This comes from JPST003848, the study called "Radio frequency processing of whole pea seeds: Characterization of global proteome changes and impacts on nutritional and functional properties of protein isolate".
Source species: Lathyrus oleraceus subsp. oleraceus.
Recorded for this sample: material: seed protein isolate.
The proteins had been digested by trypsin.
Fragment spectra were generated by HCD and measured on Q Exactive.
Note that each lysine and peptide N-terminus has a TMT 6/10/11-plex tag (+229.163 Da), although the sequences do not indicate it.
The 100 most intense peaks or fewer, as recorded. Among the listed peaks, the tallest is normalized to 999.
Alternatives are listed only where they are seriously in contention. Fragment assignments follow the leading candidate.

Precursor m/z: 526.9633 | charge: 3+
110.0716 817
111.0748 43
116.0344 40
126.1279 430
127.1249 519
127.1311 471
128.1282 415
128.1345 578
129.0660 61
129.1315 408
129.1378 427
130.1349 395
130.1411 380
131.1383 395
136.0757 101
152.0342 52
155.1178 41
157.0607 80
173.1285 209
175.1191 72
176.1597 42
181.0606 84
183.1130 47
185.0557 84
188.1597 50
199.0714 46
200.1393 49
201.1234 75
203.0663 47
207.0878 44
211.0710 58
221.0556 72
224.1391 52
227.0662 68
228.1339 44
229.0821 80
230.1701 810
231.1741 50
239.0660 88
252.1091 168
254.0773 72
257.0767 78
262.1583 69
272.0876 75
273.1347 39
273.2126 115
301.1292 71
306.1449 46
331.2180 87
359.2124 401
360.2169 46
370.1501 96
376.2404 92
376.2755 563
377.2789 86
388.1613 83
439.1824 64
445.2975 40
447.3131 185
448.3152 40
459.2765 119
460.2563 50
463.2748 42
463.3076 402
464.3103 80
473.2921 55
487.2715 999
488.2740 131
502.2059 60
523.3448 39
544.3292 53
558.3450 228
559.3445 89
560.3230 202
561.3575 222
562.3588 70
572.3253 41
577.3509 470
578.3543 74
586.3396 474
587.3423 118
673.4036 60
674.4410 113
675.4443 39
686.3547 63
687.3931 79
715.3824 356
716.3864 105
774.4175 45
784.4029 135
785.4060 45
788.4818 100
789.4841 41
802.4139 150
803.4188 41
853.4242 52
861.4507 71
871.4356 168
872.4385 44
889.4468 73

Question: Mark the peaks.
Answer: 376.28 = y1+ +K | 463.31 = y2+ +S | 577.35 = y3+ +N | 359.21 = b1+ +E | 487.27 = b2+ +Q | 586.34 = b3+ +V | 715.38 = b4+ +E | 802.41 = b5+ +S | 889.45 = b6+ +S | 445.30 = y2-H2O+ | 560.32 = y3-NH3+ | 673.40 = y4-NH3+ | 784.40 = b5-H2O+ | 871.44 = b6-H2O+ | 331.22 = a1+ | 459.28 = a2+ | 558.35 = a3+ | 774.42 = a5+ | 861.45 = a6+ | 173.13 = SL-CO internal | 183.11 = SL-H2O internal | 200.14 = QV-CO internal | 201.12 = SL internal | 228.13 = QV internal | 230.17 = intact tag | 126.13 = reporter | 127.12 = reporter | 127.13 = reporter | 128.13 = reporter | 128.13 = reporter | 129.13 = reporter | 129.14 = reporter | 130.13 = reporter | 130.14 = reporter | 131.14 = reporter | 231.17 = intact tag isotope | 360.22 = b1+ isotope | 377.28 = y1+ isotope | 464.31 = y2+ isotope | 488.27 = b2+ isotope | 559.34 = a3+ isotope | 578.35 = y3+ isotope | 587.34 = b3+ isotope | 716.39 = b4+ isotope | 785.41 = b5-H2O+ isotope | 803.42 = b5+ isotope | 872.44 = b6-H2O+ isotope

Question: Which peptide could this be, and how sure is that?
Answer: EQVESSLNSK 99%

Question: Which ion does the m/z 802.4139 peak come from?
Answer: m/z 802.4139: b5+, the first 5 residues (EQVES), charge 1+.